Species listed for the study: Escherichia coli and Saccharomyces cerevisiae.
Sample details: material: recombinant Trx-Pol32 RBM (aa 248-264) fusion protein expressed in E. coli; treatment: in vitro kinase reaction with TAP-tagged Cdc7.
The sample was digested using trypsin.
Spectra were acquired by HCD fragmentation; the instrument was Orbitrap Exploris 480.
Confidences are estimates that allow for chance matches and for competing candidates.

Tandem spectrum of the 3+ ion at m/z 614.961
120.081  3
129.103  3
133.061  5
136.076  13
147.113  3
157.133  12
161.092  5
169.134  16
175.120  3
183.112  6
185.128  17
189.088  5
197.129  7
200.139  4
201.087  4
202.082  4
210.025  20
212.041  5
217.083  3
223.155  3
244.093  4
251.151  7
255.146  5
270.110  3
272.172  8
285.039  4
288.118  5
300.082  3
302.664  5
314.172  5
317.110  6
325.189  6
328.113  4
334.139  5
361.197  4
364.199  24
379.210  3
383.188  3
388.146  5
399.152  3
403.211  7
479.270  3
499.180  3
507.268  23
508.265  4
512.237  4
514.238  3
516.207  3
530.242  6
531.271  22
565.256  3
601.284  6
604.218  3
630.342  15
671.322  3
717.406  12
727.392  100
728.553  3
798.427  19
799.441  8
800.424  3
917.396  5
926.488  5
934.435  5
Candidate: LAESEASNDQAPVQMPR
Estimated confidence: 0.99
Formula: C75H123N23O29S
Theoretical neutral mass: 1841.8578 Da
Explained intensity: 65%
Backbone bonds with an ion: 12 of 16
Protein match: Z-ring associated protein G (zapG, P0ADW5)
Organism: Escherichia coli
Neutral mass: 1841.861 Da
Residues whose order the peaks leave open: L1-A2, S4-E5, S7-D9
Labelled peaks:
120.081  3 = n/a
129.103  3 = n/a
133.061  5 = n/a
136.076  13 = n/a
147.113  3 = n/a
157.133  12 = a2
161.092  5 = n/a
169.134  16 = internal PV-CO
175.120  3 = y1
183.112  6 = n/a
185.128  17 = b2
189.088  5 = internal ES-CO
197.129  7 = internal PV
200.139  4 = n/a
201.087  4 = internal AE
202.082  4 = internal SN
210.025  20 = n/a
212.041  5 = n/a
217.083  3 = internal ES
223.155  3 = n/a
244.093  4 = internal DQ
251.151  7 = n/a
255.146  5 = y2-NH3
270.110  3 = internal AES-H2O
272.172  8 = y2
285.039  4 = n/a
288.118  5 = internal AES
300.082  3 = n/a
302.664  5 = n/a
314.172  5 = b3
317.110  6 = internal SND
325.189  6 = internal PVQ
328.113  4 = n/a
334.139  5 = n/a
361.197  4 = n/a
364.199  24 = y6 2+
379.210  3 = n/a
383.188  3 = b4-H2O
388.146  5 = internal ASND
399.152  3 = n/a
403.211  7 = y3
479.270  3 = n/a
499.180  3 = n/a
507.268  23 = n/a
508.265  4 = n/a
512.237  4 = b5-H2O
514.238  3 = y4-NH3
516.207  3 = n/a
530.242  6 = b5
531.271  22 = y4
565.256  3 = n/a
601.284  6 = b6
604.218  3 = n/a
630.342  15 = y5
671.322  3 = n/a
717.406  12 = n/a
727.392  100 = y6
728.553  3 = n/a
798.427  19 = y7
799.441  8 = n/a
800.424  3 = n/a
917.396  5 = b9
926.488  5 = y8
934.435  5 = n/a